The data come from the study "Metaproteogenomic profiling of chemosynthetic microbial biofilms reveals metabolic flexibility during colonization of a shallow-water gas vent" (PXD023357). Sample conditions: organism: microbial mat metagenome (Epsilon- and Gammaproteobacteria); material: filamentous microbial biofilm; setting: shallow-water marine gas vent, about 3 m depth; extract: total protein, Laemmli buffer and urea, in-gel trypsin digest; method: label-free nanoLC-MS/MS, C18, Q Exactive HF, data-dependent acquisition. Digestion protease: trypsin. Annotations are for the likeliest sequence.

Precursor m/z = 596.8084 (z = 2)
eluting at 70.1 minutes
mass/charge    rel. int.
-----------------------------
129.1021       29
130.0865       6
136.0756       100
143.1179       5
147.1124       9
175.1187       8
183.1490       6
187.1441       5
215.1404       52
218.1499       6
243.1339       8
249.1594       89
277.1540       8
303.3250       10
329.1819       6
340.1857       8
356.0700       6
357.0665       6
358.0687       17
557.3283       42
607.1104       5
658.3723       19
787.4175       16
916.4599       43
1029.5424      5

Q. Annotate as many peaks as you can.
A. y1 +K 147.1124, y2 +A 218.1499, y5 +PLE 557.3283, y6 +T 658.3723, y7 +E 787.4175, y8 +E 916.4599, y9 +L 1029.5424, b2 +YL 277.1540, y1-H2O 129.1021, y1-NH3 130.0865, y3-H2O 329.1819, a2 249.1594, internal-LE-CO 215.1404, internal-LE 243.1339, internal-PLE 340.1857, immonium Y 136.0756

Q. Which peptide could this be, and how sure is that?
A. {"YLEETPLEAK": "confident, 99%"}

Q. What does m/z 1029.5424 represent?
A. The signal at m/z 1029.5424 corresponds to y9, namely the last 9 residues (LEETPLEAK), charge 1+.

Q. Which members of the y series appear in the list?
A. y1, y2, y5, y6, y7, y8 and y9.

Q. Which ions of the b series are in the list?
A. b2.